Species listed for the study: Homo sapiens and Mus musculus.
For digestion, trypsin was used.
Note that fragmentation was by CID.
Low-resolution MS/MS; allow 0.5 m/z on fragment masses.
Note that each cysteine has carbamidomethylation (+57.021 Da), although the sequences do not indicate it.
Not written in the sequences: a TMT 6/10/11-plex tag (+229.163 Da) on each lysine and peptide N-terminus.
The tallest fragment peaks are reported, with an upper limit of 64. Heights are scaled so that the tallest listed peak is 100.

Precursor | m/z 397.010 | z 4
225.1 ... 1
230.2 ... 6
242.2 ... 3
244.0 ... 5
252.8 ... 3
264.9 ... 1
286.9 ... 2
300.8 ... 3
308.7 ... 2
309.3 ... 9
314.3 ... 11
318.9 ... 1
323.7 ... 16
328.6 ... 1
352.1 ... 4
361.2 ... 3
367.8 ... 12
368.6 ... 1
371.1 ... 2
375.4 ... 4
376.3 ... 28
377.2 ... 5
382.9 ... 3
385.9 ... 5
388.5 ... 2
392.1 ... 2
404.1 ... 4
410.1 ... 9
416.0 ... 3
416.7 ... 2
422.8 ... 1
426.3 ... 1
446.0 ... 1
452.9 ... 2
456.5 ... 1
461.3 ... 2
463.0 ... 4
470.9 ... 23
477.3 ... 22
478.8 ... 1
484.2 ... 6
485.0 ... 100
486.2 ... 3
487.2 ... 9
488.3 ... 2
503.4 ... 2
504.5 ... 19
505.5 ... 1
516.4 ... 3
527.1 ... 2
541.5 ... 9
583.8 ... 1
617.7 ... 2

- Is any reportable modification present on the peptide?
  Nope.

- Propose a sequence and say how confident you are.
  FKPHLQK
Estimated confidence: 99%
Not ruled out: none close

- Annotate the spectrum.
  y3^2 at 309.3 | b4^3 at 323.7 | b2^2 at 367.8 | y1 at 376.3 | b4^2 at 485.0 | y2-17 at 487.2 | y2-17 13C at 488.3 | y2 at 504.5 | y2 13C at 505.5 | b5^2 at 541.5